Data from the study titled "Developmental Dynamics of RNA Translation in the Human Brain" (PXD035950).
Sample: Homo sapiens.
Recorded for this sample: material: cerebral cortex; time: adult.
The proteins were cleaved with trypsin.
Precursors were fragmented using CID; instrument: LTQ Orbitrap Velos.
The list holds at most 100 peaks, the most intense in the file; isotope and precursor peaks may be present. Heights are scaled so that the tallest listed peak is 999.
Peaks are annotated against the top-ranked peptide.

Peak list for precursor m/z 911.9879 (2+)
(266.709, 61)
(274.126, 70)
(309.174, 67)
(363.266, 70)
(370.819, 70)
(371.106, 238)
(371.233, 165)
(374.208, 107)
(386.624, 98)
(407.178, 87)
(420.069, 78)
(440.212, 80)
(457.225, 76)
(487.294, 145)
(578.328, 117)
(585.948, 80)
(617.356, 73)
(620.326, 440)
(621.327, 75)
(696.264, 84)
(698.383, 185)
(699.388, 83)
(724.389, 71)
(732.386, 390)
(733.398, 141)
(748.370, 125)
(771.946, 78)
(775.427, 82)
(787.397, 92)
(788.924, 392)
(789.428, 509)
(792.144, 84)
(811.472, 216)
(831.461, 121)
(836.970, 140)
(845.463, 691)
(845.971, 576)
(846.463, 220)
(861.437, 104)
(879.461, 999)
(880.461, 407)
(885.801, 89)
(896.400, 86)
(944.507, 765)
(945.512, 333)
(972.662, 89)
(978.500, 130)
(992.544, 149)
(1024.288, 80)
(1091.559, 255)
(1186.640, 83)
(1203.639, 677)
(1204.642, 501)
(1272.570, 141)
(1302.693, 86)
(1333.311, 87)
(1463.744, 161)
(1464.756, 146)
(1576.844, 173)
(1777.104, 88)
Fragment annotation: 620.326 is y5, 733.398 is y6, 944.507 is y8, 1091.559 is y9, 617.356 is b5, 732.386 is b6, 879.461 is b7, 1203.639 is b10, 1463.744 is b12, 1576.844 is b13, 788.924 is b13^2, 845.463 is b14^2, 861.437 is b7-H2O, 374.208 is LPY internal, 457.225 is LDLD internal, 698.383 is PNLPYL internal, 621.327 is y5 M+1, 699.388 is PNLPYL internal M+1, 789.428 is b13^2 M+1, 845.971 is b14^2 M+1, 880.461 is b7 M+1, 945.512 is y8 M+1, 1204.642 is b10 M+1, 1464.756 is b12 M+1
Putative peptide: FKLDLDFPNLPYLLD
Match probability: 0.99
Modifications: none | Chemical formula: C89H131N17O24 | Precursor error: +3.3 ppm | Intensity explained: 68% | Bond coverage: 8 of 14 | From protein: Glutathione S-transferase Mu 3 (GSTM3, P21266) | Species: Homo sapiens | Peptide ends: one end was not made by the enzyme | Residues the ladder does not order: F1-L5, P8-N9, P11-Y12